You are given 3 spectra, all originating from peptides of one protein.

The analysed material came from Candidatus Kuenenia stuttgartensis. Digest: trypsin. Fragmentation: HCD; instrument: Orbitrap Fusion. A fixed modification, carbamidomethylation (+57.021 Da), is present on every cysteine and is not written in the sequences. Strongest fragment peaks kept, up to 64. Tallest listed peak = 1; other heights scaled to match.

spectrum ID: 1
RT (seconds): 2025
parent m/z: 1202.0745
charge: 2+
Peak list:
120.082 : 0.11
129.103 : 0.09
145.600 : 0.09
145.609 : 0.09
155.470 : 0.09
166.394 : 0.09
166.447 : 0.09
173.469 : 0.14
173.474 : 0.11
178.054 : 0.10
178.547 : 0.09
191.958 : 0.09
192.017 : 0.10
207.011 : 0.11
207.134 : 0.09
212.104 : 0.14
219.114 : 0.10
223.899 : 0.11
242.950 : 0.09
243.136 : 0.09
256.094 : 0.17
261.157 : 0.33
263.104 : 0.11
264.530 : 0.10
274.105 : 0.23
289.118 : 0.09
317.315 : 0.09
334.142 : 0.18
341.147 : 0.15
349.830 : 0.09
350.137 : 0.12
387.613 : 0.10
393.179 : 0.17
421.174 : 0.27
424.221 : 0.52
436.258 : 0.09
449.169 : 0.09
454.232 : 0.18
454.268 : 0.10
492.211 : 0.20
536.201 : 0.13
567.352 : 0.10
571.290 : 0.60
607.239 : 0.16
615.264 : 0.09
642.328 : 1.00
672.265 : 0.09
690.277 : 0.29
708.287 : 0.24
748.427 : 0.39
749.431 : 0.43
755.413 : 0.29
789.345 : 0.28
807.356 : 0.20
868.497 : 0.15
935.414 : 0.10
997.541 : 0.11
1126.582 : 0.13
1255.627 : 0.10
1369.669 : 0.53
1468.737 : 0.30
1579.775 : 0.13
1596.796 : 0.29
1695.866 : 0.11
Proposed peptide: ASDFADTVQVNEEELIAFYNK
Posterior probability: 99%
Lower-ranked matches: n/a
What each peak is: 120.08 = imm F | 129.10 = y1-H2O | 219.11 = internal FA | 243.14 = internal EL | 256.09 = b3-H2O | 261.16 = y2 | 263.10 = internal DF | 274.11 = b3 | 334.14 = internal DFA | 350.14 = internal SDF | 393.18 = a4 | 421.17 = b4 | 424.22 = y3 | 449.17 = internal DFAD | 492.21 = b5 | 571.29 = y4 | 607.24 = b6 | 642.33 = y5 | 690.28 = b7-H2O | 708.29 = b7 | 755.41 = y6 | 789.35 = b8-H2O | 807.36 = b8 | 868.50 = y7 | 935.41 = b9 | 997.54 = y8 | 1126.58 = y9 | 1255.63 = y10 | 1369.67 = y11 | 1468.74 = y12 | 1579.78 = y13-NH3 | 1596.80 = y13 | 1695.87 = y14

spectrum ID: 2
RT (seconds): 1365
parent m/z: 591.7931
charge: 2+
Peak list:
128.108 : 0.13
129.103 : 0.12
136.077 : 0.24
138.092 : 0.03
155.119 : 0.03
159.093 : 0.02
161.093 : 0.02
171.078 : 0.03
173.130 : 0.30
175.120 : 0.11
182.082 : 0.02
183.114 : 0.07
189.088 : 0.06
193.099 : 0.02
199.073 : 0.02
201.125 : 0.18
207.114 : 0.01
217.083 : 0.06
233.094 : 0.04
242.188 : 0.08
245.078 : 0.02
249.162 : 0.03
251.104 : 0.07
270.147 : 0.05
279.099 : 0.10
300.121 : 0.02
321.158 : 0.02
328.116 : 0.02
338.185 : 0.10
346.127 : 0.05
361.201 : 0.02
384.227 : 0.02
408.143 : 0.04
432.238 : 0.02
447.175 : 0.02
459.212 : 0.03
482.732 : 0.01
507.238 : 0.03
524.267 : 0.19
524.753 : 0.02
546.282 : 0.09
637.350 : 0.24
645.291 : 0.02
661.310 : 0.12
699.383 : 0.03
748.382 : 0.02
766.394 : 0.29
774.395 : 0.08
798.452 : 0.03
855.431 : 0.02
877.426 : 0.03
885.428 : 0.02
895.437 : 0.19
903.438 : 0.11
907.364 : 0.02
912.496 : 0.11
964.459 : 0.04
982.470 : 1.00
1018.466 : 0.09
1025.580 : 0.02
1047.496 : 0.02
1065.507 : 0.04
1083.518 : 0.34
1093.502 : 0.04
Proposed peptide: VTSEELWYR
Posterior probability: 99%
Lower-ranked matches: n/a
What each peak is: 136.08 = imm Y | 159.09 = imm W | 161.09 = internal TS-CO | 171.08 = internal TS-H2O | 173.13 = a2 | 175.12 = y1 | 183.11 = b2-H2O | 189.09 = internal TS | 199.07 = internal SE-H2O | 201.13 = b2 | 217.08 = internal SE | 270.15 = b3-H2O | 321.16 = y2-NH3 | 328.12 = internal SEE-H2O | 338.19 = y2 | 346.13 = internal SEE | 447.18 = internal TSEE | 459.21 = internal SEEL | 482.73 = y7-H2O(2+) | 507.24 = y3-NH3 | 524.27 = y3 | 637.35 = y4 | 748.38 = y5-H2O | 766.39 = y5 | 877.43 = y6-H2O | 895.44 = y6 | 964.46 = y7-H2O | 982.47 = y7 | 1065.51 = y8-H2O | 1083.52 = y8

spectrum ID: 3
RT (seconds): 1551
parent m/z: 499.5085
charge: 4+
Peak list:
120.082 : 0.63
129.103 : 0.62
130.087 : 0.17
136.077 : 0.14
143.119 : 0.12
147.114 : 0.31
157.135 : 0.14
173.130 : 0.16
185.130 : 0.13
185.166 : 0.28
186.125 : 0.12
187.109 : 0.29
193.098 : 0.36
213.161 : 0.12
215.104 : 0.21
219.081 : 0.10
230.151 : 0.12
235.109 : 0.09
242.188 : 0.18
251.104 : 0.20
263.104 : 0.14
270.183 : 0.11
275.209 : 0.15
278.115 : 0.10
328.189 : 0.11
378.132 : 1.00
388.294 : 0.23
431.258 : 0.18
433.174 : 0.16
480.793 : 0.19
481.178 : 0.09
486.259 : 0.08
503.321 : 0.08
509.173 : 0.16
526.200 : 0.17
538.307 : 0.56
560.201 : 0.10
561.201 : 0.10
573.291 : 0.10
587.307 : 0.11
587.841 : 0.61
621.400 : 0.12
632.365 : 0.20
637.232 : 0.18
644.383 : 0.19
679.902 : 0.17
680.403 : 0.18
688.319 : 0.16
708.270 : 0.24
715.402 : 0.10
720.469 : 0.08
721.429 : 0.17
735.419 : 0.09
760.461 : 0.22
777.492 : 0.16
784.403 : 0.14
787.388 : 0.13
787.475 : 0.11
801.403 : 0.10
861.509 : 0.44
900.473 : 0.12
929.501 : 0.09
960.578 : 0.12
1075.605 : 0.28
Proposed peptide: FDDMQALVDVTKEDIKK
Posterior probability: 99%
Lower-ranked matches: n/a
What each peak is: 120.08 = imm F | 129.10 = y1-H2O | 130.09 = y1-NH3 | 147.11 = y1 | 157.14 = internal AL-CO | 185.13 = internal AL | 185.17 = internal LV-CO | 187.11 = internal VD-CO | 213.16 = internal LV | 215.10 = internal VD | 230.15 = internal TK | 235.11 = a2 | 242.19 = internal IK | 263.10 = b2 | 275.21 = y2 | 328.19 = internal LVD | 378.13 = b3 | 388.29 = y3 | 431.26 = y7(2+) | 480.79 = y8(2+) | 481.18 = a4 | 486.26 = internal KEDI | 503.32 = y4 | 509.17 = b4 | 538.31 = y9(2+) | 587.84 = y10(2+) | 632.37 = y5 | 637.23 = b5 | 644.38 = y11(2+) | 679.90 = y12(2+) | 680.40 = y12(2+) M+1 | 708.27 = b6 | 735.42 = y13-NH3(2+) | 760.46 = y6 | 861.51 = y7 | 960.58 = y8 | 1075.61 = y9

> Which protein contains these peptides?
Peptidyl-prolyl cis-trans isomerase ppiD (ppiD, Q1Q206, Kuenenia stuttgartiensis).

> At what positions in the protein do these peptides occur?
VTSEELWYR (159-167), ASDFADTVQVNEEELIAFYNK (184-204), FDDMQALVDVTKEDIKK (234-250).

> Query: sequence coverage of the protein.
47 of 582 residues, which is 8%.